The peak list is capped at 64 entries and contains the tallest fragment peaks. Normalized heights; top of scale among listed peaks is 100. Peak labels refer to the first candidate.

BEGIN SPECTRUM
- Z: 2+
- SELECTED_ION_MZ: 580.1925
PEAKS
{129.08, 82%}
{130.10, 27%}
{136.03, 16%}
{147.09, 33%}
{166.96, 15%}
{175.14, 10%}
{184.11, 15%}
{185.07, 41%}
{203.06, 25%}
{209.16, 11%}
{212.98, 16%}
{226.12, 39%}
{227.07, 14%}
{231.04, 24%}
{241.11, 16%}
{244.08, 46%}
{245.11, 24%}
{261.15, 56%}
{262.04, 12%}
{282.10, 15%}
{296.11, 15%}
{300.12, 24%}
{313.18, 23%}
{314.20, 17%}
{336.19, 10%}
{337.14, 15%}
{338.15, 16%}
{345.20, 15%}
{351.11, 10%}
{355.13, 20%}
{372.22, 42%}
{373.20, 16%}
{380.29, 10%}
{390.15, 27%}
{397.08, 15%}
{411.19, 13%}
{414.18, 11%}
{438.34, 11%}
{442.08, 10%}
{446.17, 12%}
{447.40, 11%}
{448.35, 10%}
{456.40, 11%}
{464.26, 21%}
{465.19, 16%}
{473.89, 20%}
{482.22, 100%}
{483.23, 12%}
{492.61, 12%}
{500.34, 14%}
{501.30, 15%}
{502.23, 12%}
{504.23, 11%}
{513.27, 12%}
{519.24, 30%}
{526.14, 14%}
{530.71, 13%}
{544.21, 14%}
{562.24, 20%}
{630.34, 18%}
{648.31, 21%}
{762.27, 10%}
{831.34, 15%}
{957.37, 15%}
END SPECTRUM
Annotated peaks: 147.09 -> y1, 261.15 -> y2, 390.15 -> y3, 519.24 -> y4, 648.31 -> y5, 762.27 -> y6, 231.04 -> b2, 129.08 -> y1-18, 244.08 -> y2-17, 372.22 -> y3-18, 831.34 -> y7-98, 212.98 -> b2-18, 300.12 -> b3-98, 414.18 -> b4-98, 203.06 -> a2
Putative IDs:
* DDS[Phospho]NEEENK - near certain, 99%
Modifications: phosphorylation on S3 | Chemical formula: C40H63N12O26P | Precursor mass error: -0.8 ppm | Taxon: Mus musculus | Precursor neutral mass: 1158.370 Da | Order not shown by the fragments: none

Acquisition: organism=Mus musculus. Measurements were performed with Orbitrap Fusion Lumos as the instrument. Fragments were measured at unit resolution, so match them within 0.5 m/z.